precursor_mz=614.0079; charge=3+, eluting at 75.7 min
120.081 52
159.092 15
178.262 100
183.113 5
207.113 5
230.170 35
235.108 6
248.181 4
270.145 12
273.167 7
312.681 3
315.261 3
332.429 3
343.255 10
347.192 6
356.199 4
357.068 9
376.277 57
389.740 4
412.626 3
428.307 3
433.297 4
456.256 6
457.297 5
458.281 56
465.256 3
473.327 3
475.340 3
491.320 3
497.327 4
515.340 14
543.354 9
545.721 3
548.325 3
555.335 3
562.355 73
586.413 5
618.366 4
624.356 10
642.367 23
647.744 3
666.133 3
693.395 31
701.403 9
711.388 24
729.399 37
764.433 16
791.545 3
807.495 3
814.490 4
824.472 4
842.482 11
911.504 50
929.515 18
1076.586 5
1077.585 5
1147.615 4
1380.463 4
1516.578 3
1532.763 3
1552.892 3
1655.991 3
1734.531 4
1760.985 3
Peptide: (tmt)-IDPSSLSFAMWK(tmt)
Conf.: 0.99
Alternatives: none found
Error: +0.7 ppm | Matched intensity: 69% | Cleavages seen: 11 of 11 | Protein match: Scavenger receptor class B member 1 (SCARB1, Q60417) | Residues: 46-57 | Residues whose order the peaks leave open: none
Annotated peaks: immonium F = 120.08, immonium W = 159.09, internal SF-CO = 207.11, intact tag = 230.17, internal SF = 235.11, y2-NH3^2 = 273.17, a1 = 315.26, b1 = 343.26, y1 = 376.28, y5^2 = 456.26, b2 = 458.28, b3 = 555.34, y2 = 562.36, b4-H2O = 624.36, b4 = 642.37, y3 = 693.40, a5 = 701.40, b5-H2O = 711.39, b5 = 729.40, y4 = 764.43, a6 = 814.49, b6-H2O = 824.47, b6 = 842.48, y5 = 911.50, b7 = 929.52, b8 = 1076.59, b8 iso1 = 1077.59, b9 = 1147.62

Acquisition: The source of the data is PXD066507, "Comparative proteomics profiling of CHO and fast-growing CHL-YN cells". The sample comes from Cricetulus griseus. Sample conditions: tmt channels: CHO-K1-IgG cells, CHL-YN-IgG cells, lung tissue (triplicates); fraction: 23. Peptides were produced with trypsin as the protease. MS/MS on Orbitrap Fusion Lumos, fragmentation by HCD.